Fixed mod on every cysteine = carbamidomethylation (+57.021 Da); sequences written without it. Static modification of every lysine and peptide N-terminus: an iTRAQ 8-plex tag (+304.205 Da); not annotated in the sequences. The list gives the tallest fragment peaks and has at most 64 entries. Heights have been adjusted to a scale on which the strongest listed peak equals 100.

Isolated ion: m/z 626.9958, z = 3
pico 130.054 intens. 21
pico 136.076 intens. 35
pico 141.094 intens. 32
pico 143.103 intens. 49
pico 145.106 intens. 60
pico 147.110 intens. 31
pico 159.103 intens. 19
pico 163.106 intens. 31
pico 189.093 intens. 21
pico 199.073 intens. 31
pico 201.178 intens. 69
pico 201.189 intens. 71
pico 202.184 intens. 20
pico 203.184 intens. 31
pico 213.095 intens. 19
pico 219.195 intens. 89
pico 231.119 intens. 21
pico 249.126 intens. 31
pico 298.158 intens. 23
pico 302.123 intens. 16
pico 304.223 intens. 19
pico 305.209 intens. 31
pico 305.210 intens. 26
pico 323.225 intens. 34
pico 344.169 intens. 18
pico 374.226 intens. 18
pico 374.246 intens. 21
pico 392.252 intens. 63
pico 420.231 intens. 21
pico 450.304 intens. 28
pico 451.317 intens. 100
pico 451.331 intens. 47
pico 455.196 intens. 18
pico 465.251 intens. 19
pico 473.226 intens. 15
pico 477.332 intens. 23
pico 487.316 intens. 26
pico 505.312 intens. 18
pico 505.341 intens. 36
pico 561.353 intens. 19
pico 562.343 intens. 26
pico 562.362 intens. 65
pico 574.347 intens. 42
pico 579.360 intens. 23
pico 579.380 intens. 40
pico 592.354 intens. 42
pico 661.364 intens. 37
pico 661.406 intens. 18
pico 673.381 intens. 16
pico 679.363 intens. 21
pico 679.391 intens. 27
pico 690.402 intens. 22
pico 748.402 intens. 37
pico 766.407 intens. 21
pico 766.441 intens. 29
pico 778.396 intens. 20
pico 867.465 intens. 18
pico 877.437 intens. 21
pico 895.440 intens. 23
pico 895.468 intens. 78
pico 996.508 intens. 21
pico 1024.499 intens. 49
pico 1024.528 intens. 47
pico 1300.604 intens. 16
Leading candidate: SLSSSEEFEQK 0.99
Modified residues: only the fixed ones
Chemical formula: C67[13C]14H131N19[15N]2O29
Calculated mass: 1877.9832 Da
Precursor mass error: -9.4 ppm
Cleavages seen: 7 of 10
Neutral mass: 1877.966 Da
Order not shown by the fragments: L2-S3, S5-E6, F8-E9
Explained peaks:
451.32 → y1+
895.47 → b6+
392.25 → b1+
1024.50 → b7+
574.35 → b3-H2O+
592.35 → b3+
579.38 → y2+
748.40 → b5-H2O+
679.39 → b4+
305.21 → intact tag
562.34 → y2-NH3+
487.32 → b2-H2O+
477.33 → a2+
690.40 → y3-H2O+
996.51 → a7+
867.47 → a6+
1300.60 → b9+

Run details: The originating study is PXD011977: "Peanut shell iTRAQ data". The biological source of the sample is Arachis hypogaea. Conditions of this sample: run type: fraction series; material: shell; extract: high-pH reversed-phase peptide fraction; itraq channels: mixed treatment conditions. Digest: trypsin. Spectra were acquired on TripleTOF 5600.